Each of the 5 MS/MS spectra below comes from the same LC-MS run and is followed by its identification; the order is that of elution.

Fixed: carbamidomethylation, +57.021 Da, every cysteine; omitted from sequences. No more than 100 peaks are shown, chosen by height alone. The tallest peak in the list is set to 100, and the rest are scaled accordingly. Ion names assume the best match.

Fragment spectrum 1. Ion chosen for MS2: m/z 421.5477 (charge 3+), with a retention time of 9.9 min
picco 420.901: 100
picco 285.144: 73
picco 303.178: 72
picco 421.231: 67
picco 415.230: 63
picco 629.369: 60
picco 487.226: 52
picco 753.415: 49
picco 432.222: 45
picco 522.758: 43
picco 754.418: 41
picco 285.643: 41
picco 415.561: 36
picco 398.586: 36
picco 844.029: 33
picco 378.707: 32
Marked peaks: 303.178 [y2] | 629.369 [y6] | 487.226 [b5]
Likeliest peptide: RGSEGM(+15.99)GGLVQR (confidence 90%)
Theoretical neutral mass: 1261.6197 Da
Neutral mass: 1261.621 Da

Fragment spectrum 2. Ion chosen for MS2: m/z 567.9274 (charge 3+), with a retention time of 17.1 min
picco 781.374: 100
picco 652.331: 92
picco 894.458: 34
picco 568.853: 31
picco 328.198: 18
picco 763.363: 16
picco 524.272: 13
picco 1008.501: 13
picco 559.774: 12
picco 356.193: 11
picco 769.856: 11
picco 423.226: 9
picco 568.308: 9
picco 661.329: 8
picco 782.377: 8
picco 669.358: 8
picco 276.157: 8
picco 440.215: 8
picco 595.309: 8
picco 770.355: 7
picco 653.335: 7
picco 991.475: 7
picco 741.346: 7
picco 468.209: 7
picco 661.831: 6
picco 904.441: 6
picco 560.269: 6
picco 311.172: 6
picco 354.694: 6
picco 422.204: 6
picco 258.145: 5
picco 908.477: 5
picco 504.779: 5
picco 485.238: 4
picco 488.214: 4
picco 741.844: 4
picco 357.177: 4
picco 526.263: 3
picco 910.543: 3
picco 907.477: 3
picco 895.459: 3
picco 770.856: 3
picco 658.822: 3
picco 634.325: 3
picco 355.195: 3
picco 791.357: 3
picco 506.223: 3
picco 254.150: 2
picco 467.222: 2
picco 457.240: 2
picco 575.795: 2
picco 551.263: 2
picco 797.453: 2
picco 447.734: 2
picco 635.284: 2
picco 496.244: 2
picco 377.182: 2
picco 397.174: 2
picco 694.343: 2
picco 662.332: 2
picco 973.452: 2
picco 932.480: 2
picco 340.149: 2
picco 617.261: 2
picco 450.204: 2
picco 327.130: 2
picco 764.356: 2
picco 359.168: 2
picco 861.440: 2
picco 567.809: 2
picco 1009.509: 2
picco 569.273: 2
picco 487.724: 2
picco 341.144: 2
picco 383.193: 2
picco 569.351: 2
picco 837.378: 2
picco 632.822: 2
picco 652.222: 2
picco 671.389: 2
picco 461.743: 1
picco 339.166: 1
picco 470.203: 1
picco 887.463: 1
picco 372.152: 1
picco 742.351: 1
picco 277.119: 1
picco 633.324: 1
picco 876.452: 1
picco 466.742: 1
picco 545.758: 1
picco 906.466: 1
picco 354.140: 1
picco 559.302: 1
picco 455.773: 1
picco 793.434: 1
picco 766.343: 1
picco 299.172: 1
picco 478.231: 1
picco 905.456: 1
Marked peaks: 354.694 [y5++] | 461.743 [y7++] | 526.263 [y8++] | 575.795 [y9++] | 632.822 [y10++] | 661.329 [y11++] | 741.346 [y12++] | 769.856 [y13++] | 905.456 [y7-NH3] | 652.331 [y11-H2O++] | 355.195 [y5++ isotope] | 633.324 [y10++ isotope] | 661.831 [y11++ isotope] | 662.332 [y11++ 2nd isotope] | 741.844 [y12++ isotope] | 742.351 [y12++ 2nd isotope] | 770.355 [y13++ isotope] | 770.856 [y13++ 2nd isotope] | 906.466 [y7-NH3 isotope]
Likeliest peptide: YGCGNVEVDYRVDR (confidence 99%)
Theoretical neutral mass: 1700.7577 Da
Neutral mass: 1700.760 Da
Likely co-fragmented peptide: GANLEGATFEK [z=2] - 276.157 [y2] | 356.193 [b4] | 423.226 [y3] | 485.238 [b5] | 524.272 [y4] | 595.309 [y5] | 781.374 [y7] | 894.458 [y8] | 1008.501 [y9]

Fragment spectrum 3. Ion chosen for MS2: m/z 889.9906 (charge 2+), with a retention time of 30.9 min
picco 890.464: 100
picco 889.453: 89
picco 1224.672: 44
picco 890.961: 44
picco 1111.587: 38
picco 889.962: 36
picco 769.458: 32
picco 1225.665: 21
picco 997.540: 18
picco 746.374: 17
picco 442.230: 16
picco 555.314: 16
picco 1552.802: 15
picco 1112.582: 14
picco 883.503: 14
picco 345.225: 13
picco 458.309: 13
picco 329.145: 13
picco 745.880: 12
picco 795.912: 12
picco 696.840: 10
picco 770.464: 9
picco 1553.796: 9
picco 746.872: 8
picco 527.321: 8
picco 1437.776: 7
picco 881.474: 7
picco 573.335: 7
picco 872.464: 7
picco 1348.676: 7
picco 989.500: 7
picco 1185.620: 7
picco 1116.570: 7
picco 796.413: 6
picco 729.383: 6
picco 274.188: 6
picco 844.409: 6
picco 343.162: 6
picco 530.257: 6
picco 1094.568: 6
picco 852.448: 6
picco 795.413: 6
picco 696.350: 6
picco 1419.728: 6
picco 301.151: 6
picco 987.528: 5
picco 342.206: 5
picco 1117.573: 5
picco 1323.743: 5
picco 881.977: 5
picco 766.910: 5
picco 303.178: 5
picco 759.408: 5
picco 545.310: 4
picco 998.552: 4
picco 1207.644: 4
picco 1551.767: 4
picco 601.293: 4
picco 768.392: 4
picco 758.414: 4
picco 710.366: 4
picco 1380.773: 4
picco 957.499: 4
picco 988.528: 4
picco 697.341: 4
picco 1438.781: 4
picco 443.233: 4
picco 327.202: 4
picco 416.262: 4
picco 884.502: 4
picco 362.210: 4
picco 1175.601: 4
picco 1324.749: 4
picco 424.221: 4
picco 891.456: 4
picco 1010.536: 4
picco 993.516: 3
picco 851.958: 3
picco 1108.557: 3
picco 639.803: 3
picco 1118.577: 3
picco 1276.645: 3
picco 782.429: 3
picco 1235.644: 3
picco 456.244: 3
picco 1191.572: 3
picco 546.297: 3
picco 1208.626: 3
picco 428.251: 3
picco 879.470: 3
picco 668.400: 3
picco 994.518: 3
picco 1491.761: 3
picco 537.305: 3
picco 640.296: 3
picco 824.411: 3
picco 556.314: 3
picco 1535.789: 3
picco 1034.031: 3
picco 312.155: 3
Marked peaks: 274.188 [y2] | 345.225 [y3] | 458.309 [y4] | 573.335 [y5] | 769.458 [y7] | 883.503 [y8] | 997.540 [y9] | 1111.587 [y10] | 1224.672 [y11] | 1323.743 [y12] | 1380.773 [y13] | 1437.776 [y14] | 1552.802 [y15] | 342.206 [b3] | 456.244 [b5] | 555.314 [b6] | 668.400 [b7] | 782.429 [b8] | 1010.536 [b10] | 1094.568 [y10-NH3] | 1207.644 [y11-NH3] | 1535.789 [y15-NH3] | 768.392 [y15-NH3++] | 537.305 [b6-H2O] | 879.470 [b9-NH3] | 993.516 [b10-NH3] | 428.251 [a5] | 527.321 [a6] | 881.474 [p-NH3++] | 312.155 [PVD internal] | 327.202 [VLN internal] | 329.145 [DGGV internal] | 343.162 [IDGG internal] | 556.314 [b6 isotope] | 770.464 [y7 isotope] | 881.977 [p-NH3++ isotope] | 884.502 [y8 isotope] | 994.518 [b10-NH3 isotope] | 998.552 [y9 isotope] | 1112.582 [y10 isotope] | 1225.665 [y11 isotope] | 1324.749 [y12 isotope] | 1438.781 [y14 isotope] | 1553.796 [y15 isotope]
Likeliest peptide: LIDGGVLNNNPVDLAVR (confidence 99%)
Theoretical neutral mass: 1777.9686 Da
Neutral mass: 1777.967 Da
Likely co-fragmented peptide: ESLYVEGSGVVEADIETQNVEIAGR [z=3] - 303.178 [y3] | 416.262 [y4] | 758.414 [y7] | 987.528 [y9] | 1116.570 [y10]

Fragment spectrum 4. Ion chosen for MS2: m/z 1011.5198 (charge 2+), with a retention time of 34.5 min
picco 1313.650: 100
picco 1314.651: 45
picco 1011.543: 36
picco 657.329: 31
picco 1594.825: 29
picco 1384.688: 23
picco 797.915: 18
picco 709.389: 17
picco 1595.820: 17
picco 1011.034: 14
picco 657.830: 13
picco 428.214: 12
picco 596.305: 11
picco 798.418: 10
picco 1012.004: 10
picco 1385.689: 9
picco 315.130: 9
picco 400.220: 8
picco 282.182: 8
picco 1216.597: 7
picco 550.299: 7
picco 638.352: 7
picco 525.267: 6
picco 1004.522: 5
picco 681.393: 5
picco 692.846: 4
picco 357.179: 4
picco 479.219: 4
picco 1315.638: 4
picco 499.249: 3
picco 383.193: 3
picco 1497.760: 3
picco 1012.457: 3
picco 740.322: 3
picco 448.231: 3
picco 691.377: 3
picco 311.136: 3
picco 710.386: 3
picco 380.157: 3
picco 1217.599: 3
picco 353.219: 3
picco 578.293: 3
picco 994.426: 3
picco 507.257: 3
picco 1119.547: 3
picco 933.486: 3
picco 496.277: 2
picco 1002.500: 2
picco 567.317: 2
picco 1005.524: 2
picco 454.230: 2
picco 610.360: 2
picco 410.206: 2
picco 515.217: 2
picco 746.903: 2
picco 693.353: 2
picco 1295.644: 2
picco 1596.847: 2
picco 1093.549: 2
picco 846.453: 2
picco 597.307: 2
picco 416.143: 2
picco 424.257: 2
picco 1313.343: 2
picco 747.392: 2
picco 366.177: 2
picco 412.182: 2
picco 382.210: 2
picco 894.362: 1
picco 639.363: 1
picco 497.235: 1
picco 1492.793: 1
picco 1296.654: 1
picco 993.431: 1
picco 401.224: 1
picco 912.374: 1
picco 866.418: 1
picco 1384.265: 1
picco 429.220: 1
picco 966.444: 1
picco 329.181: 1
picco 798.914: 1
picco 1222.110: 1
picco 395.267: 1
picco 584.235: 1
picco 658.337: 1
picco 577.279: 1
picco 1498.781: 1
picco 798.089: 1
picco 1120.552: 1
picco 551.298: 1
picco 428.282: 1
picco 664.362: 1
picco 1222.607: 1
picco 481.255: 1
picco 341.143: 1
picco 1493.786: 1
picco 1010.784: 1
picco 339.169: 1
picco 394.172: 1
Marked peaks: 448.231 [y3] | 577.279 [y4] | 846.453 [y7] | 933.486 [y8] | 1004.522 [y9] | 1119.547 [y10] | 1216.597 [y11] | 1313.650 [y12] | 657.329 [y12++] | 1384.688 [y13] | 692.846 [y13++] | 1497.760 [y14] | 1594.825 [y15] | 797.915 [y15++] | 315.130 [b4] | 428.214 [b5] | 525.267 [b6] | 638.352 [b7] | 709.389 [b8] | 1295.644 [y12-H2O] | 410.206 [b5-H2O] | 507.257 [b6-H2O] | 691.377 [b8-H2O] | 400.220 [a5] | 610.360 [a7] | 681.393 [a8] | 282.182 [PIA internal] | 357.179 [AGDL internal] | 383.193 [GDLP internal] | 395.267 [LPIA internal] | 401.224 [a5 isotope] | 429.220 [b5 isotope] | 657.830 [y12++ isotope] | 658.337 [y12++ 2nd isotope] | 693.353 [y13++ isotope] | 710.386 [b8 isotope] | 798.418 [y15++ isotope] | 798.914 [y15++ 2nd isotope] | 1005.524 [y9 isotope] | 1120.552 [y10 isotope] | 1217.599 [y11 isotope] | 1296.654 [y12-H2O isotope] | 1314.651 [y12 isotope] | 1385.689 [y13 isotope] | 1595.820 [y15 isotope]
Likeliest peptide: AAGDLPIAPPDASGVLEWSR (confidence 99%)
Theoretical neutral mass: 2021.0218 Da
Neutral mass: 2021.025 Da

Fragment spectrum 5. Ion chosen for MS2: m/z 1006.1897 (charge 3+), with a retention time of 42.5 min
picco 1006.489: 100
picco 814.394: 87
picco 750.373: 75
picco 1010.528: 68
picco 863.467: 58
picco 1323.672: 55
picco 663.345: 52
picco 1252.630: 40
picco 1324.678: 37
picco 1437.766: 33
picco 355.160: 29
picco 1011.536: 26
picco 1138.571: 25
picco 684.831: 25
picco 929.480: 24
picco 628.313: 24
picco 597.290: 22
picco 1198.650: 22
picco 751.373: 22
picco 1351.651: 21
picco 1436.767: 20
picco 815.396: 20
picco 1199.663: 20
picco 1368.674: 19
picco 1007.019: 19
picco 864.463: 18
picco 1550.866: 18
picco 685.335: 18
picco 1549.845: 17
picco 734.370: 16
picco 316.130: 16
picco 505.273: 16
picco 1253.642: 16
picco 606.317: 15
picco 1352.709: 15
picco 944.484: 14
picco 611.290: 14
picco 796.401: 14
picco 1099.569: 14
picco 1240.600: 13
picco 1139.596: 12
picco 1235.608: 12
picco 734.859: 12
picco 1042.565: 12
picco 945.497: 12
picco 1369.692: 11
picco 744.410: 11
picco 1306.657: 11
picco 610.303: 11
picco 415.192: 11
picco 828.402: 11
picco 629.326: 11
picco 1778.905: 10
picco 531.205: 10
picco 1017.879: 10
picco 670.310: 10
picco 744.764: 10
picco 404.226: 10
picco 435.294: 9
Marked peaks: 404.226 [y4] | 505.273 [y5] | 606.317 [y6] | 663.345 [y7] | 750.373 [y8] | 863.467 [y9] | 1010.528 [y10] | 1138.571 [y11] | 1252.630 [y12] | 1323.672 [y13] | 1436.767 [y14] | 1549.845 [y15] | 316.130 [b2] | 415.192 [b3] | 628.313 [b5] | 828.402 [b7] | 1240.600 [b11] | 1368.674 [b13] | 1235.608 [y12-NH3] | 1306.657 [y13-NH3] | 610.303 [b5-H2O] | 611.290 [b5-NH3] | 1351.651 [b13-NH3] | 751.373 [y8 isotope] | 864.463 [y9 isotope] | 1011.536 [y10 isotope] | 1253.642 [y12 isotope] | 1324.678 [y13 isotope] | 1437.766 [y14 isotope]
Likeliest peptide: EWVNVEAGQNLGAVLLANQFLSGTTSAAR (confidence 99%)
Theoretical neutral mass: 3015.5414 Da
Neutral mass: 3015.547 Da

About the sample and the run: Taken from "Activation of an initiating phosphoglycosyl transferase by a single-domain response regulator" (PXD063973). Material from Myxococcus xanthus DK 1622 was analysed. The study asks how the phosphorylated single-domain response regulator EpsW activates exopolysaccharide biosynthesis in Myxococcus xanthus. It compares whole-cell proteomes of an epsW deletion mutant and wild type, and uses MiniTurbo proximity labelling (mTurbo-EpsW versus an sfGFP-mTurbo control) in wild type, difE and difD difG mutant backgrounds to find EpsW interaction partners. Cells grown exponentially in 1% CTT broth; whole-cell SLS lysis, trypsin digest and DIA, or biotin labelling, streptavidin pull-down and on-bead digest with DDA; nanoLC C18, Orbitrap Exploris 480, HCD. Sample conditions: strain: DK1622 background; material: cells. The proteins were cleaved with trypsin. Setup: Orbitrap Exploris 480, HCD.